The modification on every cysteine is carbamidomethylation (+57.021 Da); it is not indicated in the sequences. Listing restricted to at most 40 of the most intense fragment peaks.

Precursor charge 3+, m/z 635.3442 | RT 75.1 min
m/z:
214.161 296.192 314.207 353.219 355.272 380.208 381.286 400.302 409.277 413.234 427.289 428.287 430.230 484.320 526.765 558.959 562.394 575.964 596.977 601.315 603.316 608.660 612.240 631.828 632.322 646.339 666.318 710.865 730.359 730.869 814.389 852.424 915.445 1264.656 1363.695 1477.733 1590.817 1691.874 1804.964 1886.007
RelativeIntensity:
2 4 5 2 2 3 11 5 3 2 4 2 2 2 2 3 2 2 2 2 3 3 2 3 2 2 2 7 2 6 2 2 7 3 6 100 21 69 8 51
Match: VLTIGGTPLHTFEDYIK
Probability correct: 99%
Precursor mass error: +0.9 ppm; Explained intensity: 69%; Bond coverage: 10 of 16; Observed mass: 1903.011 Da; Order not fixed by the main ion series: P8-L9, F12-K17
Fragment ions: 296.19 [b3-H2O] | 314.21 [b3] | 409.28 [b4-H2O] | 427.29 [b4] | 484.32 [b5] | 526.77 [y8++] | 631.83 [y10++] | 710.87 [y12++] | 730.36 [y13-H2O++] | 730.87 [y13-NH3++] | 814.39 [y6] | 915.45 [y7] | 1363.70 [y11] | 1477.73 [y13] | 1590.82 [y14] | 1691.87 [y15] | 1804.96 [y16]

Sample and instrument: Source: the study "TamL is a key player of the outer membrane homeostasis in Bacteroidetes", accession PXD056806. Species of origin: Flavobacterium johnsoniae. Proteolysis: trypsin. MS used: timsTOF Pro.